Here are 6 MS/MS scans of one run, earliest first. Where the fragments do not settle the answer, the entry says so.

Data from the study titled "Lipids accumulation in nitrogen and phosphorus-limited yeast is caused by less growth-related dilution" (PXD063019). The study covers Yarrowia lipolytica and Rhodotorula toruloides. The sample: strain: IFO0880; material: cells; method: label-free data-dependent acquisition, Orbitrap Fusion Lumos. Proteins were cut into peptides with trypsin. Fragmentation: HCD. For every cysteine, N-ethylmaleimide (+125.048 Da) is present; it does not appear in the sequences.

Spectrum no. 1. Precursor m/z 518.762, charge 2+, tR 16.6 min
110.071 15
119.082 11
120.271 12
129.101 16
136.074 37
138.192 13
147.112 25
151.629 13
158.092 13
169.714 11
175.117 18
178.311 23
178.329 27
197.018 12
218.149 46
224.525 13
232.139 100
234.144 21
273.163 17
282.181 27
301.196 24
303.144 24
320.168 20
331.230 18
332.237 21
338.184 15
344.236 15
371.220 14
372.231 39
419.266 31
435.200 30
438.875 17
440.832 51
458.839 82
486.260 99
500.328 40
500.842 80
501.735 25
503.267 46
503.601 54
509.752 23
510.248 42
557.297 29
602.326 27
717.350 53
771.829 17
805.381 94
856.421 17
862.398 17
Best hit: YRDQLEGR 0.45
Annotated peaks: 232.139: y2, 805.381: b6, 717.350: y6, 510.248: p-NH3(2+), 136.074: Y immonium, 435.200: b3, 602.326: y5, 303.144: b2-NH3, 509.752: p-H2O(2+), 320.168: b2, 175.117: y1, 856.421: y7-NH3, 862.398: b7, 158.092: y1-NH3

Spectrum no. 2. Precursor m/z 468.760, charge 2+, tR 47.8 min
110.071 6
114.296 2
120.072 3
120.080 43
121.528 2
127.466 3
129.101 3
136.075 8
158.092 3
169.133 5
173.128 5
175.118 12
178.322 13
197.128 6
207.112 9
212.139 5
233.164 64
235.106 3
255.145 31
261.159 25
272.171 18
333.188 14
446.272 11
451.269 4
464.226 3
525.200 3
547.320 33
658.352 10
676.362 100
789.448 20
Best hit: FLETLGTR 0.95
Monoisotopic mass: 935.5076 Da; Order taken from the database: G6-T7
Annotated peaks: 676.362: y6, 233.164: a2, 120.080: F immonium, 547.320: y5, 261.159: b2, 789.448: y7, 333.188: y3, 175.118: y1, 446.272: y4, 658.352: y6-H2O, 158.092: y1-NH3

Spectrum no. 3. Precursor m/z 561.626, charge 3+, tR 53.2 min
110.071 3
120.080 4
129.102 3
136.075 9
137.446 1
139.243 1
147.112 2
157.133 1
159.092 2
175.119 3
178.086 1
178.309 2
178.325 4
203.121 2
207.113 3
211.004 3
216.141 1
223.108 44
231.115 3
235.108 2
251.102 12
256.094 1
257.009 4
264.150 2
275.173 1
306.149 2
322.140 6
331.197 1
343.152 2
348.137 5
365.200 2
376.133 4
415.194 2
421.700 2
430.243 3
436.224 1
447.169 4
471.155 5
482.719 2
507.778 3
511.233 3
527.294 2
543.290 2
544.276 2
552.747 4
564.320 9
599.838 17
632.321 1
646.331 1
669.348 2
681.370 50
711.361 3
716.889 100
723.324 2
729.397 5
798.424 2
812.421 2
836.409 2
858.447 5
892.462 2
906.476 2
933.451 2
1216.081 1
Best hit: unidentified

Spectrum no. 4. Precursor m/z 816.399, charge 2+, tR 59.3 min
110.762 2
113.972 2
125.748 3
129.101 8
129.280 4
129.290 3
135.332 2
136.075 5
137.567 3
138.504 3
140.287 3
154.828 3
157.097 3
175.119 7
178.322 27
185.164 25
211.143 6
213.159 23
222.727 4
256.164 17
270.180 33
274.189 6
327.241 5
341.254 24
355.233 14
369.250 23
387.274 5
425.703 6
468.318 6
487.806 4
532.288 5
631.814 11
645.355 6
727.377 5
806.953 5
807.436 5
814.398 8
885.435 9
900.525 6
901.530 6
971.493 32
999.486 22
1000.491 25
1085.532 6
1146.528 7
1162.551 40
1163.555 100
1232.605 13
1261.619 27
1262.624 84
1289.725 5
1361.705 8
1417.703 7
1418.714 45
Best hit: unassigned

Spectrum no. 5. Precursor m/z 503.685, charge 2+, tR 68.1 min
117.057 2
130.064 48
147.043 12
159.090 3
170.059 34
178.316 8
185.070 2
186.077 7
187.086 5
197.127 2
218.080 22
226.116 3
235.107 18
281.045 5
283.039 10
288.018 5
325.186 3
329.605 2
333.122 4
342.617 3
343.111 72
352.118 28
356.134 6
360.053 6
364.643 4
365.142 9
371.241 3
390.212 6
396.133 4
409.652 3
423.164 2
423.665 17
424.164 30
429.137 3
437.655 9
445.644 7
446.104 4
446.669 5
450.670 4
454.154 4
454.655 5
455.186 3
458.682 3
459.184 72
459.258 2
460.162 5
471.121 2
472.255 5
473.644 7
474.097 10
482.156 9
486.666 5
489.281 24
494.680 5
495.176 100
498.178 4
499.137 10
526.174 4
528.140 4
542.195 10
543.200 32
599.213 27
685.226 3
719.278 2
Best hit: no peptide assigned

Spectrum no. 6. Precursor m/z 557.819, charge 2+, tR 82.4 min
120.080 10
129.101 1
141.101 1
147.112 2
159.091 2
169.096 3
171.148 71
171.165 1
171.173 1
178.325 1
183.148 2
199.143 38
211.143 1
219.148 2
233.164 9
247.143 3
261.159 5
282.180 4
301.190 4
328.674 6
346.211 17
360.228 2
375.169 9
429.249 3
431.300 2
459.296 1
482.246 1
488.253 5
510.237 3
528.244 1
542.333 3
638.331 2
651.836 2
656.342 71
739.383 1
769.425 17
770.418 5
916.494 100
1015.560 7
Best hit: no confident match